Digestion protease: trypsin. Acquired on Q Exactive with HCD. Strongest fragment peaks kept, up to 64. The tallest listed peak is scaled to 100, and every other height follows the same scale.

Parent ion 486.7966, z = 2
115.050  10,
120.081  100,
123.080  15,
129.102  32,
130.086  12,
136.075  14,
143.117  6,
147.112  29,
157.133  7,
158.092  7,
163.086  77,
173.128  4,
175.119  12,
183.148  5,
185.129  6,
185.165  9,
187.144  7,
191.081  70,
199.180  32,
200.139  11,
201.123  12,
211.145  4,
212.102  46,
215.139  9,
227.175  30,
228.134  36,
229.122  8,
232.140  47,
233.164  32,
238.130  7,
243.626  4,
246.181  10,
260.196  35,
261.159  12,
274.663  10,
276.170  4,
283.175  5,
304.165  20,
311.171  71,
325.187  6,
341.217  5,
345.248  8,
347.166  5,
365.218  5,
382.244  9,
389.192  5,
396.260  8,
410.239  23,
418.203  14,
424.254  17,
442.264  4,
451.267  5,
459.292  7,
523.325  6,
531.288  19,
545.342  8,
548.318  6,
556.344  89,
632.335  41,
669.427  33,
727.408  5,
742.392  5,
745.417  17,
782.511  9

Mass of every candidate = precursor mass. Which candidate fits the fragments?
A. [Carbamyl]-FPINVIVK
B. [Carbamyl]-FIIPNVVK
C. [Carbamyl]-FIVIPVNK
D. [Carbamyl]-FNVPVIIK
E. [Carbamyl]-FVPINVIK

B, i.e. [Carbamyl]-FIIPNVVK.

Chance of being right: 90%
Identified fragments: 120.081 [F immonium], 129.102 [y1-H2O], 130.086 [y1-NH3], 147.112 [y1], 163.086 [a1], 191.081 [b1], 246.181 [y2], 276.170 [a2], 304.165 [b2], 311.171 [internal-PNV], 325.187 [internal-IPN], 345.248 [y3], 410.239 [internal-PNVV], 424.254 [internal-IPNV], 442.264 [y4-NH3], 459.292 [y4], 556.344 [y5], 669.427 [y6], 727.408 [b6], 782.511 [y7]